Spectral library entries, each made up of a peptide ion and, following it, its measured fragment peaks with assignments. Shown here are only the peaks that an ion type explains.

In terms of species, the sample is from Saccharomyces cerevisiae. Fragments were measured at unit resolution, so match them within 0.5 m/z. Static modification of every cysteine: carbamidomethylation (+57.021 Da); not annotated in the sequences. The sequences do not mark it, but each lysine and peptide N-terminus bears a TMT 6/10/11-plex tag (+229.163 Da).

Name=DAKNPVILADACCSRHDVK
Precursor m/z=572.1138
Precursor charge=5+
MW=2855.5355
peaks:
444.3 / 73 "b4^2"
454.7 / 21 "y9^3"
493.1 / 10 "y10^3 or b5^2"
516.9 / 19 "y11^3"
542.5 / 80 "b6^2"
554.3 / 43 "y12^3"
592.2 / 17 "y13^3"
598.8 / 100 "b7^2"
645.9 / 22 "y8^2"
655.6 / 30 "b8^2"
681.4 / 14 "y9^2"
739.1 / 45 "y10^2"
748.7 / 21 "b10^2"
774.5 / 38 "y11^2"
831.1 / 29 "y12^2"
887.6 / 23 "b4 or y13^2"
ID confidence: 0.99